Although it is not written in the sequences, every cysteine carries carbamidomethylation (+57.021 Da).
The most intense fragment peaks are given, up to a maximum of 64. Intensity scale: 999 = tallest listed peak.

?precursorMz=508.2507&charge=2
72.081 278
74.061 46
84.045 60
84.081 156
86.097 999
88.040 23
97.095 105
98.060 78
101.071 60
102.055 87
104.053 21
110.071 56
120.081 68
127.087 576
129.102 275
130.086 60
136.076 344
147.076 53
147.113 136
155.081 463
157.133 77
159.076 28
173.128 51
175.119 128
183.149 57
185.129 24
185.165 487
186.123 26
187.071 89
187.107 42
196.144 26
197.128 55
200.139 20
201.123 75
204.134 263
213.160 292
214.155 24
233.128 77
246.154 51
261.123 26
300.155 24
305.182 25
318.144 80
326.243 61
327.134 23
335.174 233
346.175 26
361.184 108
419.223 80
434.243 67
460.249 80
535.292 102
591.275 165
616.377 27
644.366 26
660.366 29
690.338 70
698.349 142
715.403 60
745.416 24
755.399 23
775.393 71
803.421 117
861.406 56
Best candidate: GPYYTVMGK (confidence 0.99)
Formula: C47H70N10O13S; Calculated mass: 1014.4845 Da; Error: +2.4 ppm; Bond coverage: 7 of 8; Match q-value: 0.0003; Measured neutral mass: 1014.487 Da; Order not fixed by the main ion series: G1-P2
Matched peaks: a2 127.087, b2 155.081, immonium Y 136.076, immonium V 72.081, y1-H2O 129.102, y2 204.134, y3 335.174, immonium K-NH3 84.081, y6 698.349, y1 147.113, y5 535.292, b3 318.144, y4 434.243, y1-NH3 130.086, immonium T 74.061, y2-NH3 187.107, y2-H2O 186.123, immonium M 104.053
Probably co-isolated: QLDSIVGER, charge 2, m/z 508.77; its peaks: y1 175.119, y3 361.184, y4 460.249, y6 660.366, y7 775.393

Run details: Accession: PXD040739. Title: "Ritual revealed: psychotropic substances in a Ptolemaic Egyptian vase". Sample conditions: material: archaeological vase residue (pulverized pottery); extract: SDS digest with trypsin (S-Trap). Protease: trypsin. The mass spectrometer used was Q Exactive Plus, with HCD as the fragmentation method.